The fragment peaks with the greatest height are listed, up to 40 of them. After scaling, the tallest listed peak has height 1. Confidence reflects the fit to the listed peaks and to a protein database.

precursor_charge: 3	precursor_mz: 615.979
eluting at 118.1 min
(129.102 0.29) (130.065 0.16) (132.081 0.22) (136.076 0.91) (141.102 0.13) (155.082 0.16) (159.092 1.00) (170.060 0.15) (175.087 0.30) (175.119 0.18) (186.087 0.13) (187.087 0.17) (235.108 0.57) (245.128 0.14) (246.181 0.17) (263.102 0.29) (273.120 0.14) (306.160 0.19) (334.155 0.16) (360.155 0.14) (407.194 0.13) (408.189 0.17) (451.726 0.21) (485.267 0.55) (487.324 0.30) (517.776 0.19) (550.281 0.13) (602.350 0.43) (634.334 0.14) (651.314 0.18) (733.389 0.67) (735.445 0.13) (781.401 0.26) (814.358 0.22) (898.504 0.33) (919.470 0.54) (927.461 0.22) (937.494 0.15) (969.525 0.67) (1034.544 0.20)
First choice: YKDPFYLWMDAGIVK, 99%
Formula: C90H128N18O22S; Matched intensity: 48%; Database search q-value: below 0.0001; Taxon: Nematostella vectensis; Residues whose order the peaks leave open: Y1-D3, P4-F5, Y6-L7, A11-I13, V14-K15
Peak labels: y(1)-H2O = 129.102, imm Y = 136.076, imm W = 159.092, PF internal = 245.128, y(2) = 246.181, DPF internal = 360.155, b(3) = 407.194, PFY internal = 408.189, y(8)-NH3^2+ = 451.726, y(5) = 487.324, y(6) = 602.350, b(5) = 651.314, y(7) = 733.389, y(8) = 919.470, b(7) = 927.461

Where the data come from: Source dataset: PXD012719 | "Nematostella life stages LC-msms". Derived from Nematostella vectensis. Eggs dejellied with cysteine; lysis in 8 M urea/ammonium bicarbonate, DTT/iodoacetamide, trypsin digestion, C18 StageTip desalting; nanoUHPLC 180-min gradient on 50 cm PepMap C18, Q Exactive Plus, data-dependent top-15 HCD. Proteins were subjected to digestion with trypsin. For these spectra the fragmentation method was HCD.